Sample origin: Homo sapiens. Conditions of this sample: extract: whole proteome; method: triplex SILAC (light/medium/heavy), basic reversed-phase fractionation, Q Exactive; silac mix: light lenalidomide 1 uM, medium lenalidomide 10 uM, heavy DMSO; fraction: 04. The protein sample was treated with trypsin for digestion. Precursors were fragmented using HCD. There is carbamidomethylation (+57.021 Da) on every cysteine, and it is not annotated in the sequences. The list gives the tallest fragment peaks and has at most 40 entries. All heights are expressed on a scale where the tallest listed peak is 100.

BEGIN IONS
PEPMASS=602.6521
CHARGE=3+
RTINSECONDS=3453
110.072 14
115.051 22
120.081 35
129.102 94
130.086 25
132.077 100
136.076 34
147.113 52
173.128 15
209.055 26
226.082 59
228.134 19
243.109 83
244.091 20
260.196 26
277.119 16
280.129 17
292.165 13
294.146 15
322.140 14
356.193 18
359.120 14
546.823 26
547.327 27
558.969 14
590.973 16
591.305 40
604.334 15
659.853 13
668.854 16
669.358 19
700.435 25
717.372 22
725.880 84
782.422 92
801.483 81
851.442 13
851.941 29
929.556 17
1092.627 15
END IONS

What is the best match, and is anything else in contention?
#1 NQLNEDYKTVNNLLK, probability 0.99

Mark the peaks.
129.102 [y1-H2O] | 130.086 [y1-NH3] | 136.076 [Y immonium] | 147.113 [y1] | 226.082 [b2-NH3] | 228.134 [int LN] | 243.109 [b2] | 244.091 [int NE] | 260.196 [y2] | 292.165 [int YK] | 356.193 [b3] | 359.120 [int NED] | 546.823 [y9++] | 547.327 [y9++ iso1] | 604.334 [y10++] | 659.853 [y11-H2O++] | 668.854 [y11++] | 669.358 [y11++ iso1] | 700.435 [y6] | 717.372 [y12-NH3++] | 725.880 [y12++] | 782.422 [y13++] | 801.483 [y7]

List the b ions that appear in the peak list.
b2 and b3.

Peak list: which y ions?
y1, y2, y6, y7, y9, y10, y11, y12 and y13.

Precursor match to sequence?
The deviation from the calculated m/z of 602.6513 is +1.4 ppm.

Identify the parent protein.
Ubiquitin carboxyl-terminal hydrolase 48 (USP48, Q86UV5), residues 569 to 583.